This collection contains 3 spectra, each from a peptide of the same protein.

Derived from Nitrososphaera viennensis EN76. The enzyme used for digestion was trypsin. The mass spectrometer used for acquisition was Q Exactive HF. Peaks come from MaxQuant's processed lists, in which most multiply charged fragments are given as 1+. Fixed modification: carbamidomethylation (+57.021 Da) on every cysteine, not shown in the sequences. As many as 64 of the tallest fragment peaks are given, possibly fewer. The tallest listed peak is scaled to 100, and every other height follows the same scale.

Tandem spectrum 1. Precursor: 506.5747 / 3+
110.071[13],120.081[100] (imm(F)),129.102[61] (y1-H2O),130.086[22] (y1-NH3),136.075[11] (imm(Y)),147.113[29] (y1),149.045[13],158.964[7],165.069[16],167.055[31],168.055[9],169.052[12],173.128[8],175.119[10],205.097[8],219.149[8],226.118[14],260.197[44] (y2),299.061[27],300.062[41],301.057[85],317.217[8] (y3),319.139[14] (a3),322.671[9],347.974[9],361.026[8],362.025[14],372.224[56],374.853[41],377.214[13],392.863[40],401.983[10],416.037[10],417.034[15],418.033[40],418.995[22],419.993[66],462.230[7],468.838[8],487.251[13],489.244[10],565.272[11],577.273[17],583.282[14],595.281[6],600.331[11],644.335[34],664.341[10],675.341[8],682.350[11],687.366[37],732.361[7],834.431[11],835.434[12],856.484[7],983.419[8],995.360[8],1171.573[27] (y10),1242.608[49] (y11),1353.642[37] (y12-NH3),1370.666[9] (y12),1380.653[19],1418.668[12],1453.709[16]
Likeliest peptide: M(ox)QAYRDDFSAGIK [confident]

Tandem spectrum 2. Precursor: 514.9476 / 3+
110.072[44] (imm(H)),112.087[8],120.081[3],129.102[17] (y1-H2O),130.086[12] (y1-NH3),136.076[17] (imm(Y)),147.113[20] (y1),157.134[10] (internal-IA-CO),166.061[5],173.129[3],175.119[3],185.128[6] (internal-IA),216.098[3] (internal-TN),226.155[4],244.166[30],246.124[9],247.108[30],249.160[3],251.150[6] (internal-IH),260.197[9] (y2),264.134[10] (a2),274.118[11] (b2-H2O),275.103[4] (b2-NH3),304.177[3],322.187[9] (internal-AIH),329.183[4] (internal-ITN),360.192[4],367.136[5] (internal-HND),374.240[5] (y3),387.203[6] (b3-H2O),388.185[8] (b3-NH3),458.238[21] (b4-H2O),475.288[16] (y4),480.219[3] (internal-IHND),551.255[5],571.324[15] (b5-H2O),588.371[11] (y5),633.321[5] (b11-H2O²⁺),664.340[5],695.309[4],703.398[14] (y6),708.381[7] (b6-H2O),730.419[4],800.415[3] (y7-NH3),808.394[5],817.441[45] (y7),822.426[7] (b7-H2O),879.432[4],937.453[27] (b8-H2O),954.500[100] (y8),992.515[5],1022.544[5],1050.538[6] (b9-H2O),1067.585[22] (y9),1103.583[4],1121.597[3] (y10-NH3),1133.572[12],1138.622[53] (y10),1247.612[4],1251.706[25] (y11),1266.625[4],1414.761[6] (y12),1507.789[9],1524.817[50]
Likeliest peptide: QYIAIHNDITNLK [confident]

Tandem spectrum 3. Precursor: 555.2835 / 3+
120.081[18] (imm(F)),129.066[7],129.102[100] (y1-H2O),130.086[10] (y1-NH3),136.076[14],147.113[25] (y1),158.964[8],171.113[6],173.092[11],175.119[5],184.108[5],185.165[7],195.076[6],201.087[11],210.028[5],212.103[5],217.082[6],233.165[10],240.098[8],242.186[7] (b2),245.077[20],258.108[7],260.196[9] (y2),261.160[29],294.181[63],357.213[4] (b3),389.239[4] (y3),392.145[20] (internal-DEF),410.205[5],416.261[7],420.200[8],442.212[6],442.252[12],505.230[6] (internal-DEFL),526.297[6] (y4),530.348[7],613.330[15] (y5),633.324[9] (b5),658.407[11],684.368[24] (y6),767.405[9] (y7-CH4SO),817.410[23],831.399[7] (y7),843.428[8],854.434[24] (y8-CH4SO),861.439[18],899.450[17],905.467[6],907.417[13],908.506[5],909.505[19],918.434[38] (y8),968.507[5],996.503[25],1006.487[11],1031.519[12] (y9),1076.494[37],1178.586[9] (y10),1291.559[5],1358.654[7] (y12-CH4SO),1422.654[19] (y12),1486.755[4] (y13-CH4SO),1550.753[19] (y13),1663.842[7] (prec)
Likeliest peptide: LKDEFLSM(ox)ASHELK [confident]

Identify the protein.
histidine kinase (NVIE_026350, A0A060HK76).

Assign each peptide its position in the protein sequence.
MQAYRDDFSAGIK (98-110), QYIAIHNDITNLK (493-505), LKDEFLSMASHELK (545-558).

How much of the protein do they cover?
5%, that is 40 of 786 residues.